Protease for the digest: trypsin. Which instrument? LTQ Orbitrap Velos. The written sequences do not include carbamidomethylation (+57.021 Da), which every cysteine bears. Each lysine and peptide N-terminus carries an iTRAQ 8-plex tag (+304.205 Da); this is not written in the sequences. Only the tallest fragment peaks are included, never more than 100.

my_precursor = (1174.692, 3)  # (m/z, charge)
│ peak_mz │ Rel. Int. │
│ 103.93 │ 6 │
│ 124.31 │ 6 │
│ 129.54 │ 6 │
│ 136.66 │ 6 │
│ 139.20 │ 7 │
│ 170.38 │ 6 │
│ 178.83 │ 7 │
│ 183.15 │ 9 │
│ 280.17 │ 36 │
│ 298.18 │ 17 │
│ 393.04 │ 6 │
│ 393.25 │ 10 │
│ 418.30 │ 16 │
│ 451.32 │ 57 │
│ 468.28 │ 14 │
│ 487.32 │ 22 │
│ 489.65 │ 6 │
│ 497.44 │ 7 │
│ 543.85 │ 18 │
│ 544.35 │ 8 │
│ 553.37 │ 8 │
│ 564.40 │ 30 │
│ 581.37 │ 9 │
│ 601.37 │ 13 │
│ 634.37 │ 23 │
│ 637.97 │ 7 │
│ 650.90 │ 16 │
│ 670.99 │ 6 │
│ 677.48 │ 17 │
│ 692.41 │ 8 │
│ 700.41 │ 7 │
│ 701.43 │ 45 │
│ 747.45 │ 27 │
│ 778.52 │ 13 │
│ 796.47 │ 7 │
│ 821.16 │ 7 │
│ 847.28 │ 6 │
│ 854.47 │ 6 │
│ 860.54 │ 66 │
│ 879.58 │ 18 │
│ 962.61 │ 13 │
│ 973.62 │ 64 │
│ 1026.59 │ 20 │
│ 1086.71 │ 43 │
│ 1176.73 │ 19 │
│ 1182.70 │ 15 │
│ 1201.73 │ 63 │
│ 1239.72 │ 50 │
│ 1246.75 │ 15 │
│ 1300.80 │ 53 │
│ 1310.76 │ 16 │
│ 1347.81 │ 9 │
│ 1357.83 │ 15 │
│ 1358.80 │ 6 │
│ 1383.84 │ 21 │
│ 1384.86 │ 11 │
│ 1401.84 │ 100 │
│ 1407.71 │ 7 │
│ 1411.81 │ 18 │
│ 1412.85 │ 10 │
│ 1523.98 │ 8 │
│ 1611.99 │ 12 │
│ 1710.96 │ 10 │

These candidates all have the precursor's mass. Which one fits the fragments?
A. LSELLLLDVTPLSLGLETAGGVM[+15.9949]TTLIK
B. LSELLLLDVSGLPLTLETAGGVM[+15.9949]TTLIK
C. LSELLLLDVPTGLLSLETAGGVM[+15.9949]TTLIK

Choice A (LSELLLLDVTPLSLGLETAGGVM[+15.9949]TTLIK).

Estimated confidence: almost certain
Fragment annotation: int VTP-H2O (280.17); int VTP (298.18); b1 (418.30); y1 (451.32); int PLSLG (468.28); b2-H2O (487.32); y2 (564.40); b3 (634.37); y3 (677.48); b4 (747.45); b5 (860.54); y5 (879.58); b6 (973.62); b7 (1086.71); y8 (1182.70); b8 (1201.73); y9 (1239.72); b9 (1300.80); y10 (1310.76); y11-CH4SO (1347.81); b10-H2O (1383.84); b10 (1401.84); y11 (1411.81); b12 (1611.99); y14 (1710.96)